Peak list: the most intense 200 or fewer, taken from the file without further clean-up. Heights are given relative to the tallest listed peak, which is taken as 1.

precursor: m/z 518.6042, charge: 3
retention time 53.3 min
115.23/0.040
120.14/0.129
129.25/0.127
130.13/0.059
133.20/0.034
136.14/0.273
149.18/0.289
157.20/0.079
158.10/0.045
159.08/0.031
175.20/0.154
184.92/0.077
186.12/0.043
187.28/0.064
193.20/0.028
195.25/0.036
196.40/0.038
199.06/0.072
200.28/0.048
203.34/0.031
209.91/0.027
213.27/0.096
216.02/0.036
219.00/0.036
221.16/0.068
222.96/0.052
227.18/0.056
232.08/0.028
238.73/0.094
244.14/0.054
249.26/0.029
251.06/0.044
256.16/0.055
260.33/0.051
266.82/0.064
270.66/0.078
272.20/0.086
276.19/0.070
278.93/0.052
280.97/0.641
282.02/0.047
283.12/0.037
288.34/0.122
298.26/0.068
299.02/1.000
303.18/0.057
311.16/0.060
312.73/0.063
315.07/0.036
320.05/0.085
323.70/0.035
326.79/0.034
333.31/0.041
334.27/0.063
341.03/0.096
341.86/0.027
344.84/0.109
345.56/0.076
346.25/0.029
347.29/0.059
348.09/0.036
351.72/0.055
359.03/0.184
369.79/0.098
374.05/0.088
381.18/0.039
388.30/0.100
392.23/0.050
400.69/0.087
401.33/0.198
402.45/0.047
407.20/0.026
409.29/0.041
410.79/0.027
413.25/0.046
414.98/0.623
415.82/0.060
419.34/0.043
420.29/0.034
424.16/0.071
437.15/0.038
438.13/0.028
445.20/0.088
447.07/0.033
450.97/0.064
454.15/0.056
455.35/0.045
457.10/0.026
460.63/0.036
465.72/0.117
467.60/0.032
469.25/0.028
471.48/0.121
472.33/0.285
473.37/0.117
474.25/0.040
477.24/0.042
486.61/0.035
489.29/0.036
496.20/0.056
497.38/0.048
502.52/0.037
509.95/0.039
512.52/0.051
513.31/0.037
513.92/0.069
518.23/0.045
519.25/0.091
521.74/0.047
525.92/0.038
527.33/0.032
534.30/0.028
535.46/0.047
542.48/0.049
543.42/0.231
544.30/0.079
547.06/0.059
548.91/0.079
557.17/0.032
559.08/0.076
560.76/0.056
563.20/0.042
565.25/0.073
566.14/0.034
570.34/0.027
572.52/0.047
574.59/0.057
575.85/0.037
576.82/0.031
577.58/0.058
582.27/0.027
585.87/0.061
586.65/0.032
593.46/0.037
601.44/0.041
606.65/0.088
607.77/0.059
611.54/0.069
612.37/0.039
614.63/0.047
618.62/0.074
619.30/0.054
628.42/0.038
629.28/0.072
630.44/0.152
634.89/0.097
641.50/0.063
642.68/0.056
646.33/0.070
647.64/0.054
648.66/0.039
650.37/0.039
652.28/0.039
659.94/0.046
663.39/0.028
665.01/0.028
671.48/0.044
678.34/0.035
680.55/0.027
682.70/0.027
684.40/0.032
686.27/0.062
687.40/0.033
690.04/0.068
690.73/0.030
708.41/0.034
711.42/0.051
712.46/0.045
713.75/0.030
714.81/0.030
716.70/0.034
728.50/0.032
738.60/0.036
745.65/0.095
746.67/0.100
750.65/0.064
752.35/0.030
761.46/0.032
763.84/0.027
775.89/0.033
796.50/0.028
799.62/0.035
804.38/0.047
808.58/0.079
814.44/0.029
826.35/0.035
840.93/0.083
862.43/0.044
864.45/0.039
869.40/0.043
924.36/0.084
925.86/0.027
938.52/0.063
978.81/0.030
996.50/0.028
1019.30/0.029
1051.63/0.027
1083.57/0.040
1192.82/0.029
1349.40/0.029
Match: KGFPESYDSAALLR, high
Modifications: none | Theoretical neutral mass: 1552.7886 Da | Error: +1.4 ppm | Bonds covered: 8 of 13 | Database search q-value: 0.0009 | Protein: Pantothenate kinase (coaA, A0A1S1P4Z5) | Protein's organism: Methylorubrum extorquens | Order taken from the database: K1-F3, P4-S6, Y7-D8
Fragment matches: imm(F) at 120.14; imm(Y) at 136.14; y1 at 175.20; y5 2+ at 272.20; y2 at 288.34; b3 at 333.31; y3 at 401.33; y3 isotope at 402.45; y4 at 472.33; y4 isotope at 473.37; y5 at 543.42; y5 isotope at 544.30; y6 at 630.44; b6 at 646.33; b8 at 924.36

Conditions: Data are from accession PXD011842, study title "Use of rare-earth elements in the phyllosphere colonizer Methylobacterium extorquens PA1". The sample material stems from Methylorubrum extorquens PA1. Proteins were cut into peptides with trypsin. The mass spectrometer used was Orbitrap Fusion, with HCD as the fragmentation method. Fragment tolerance: 0.5 m/z.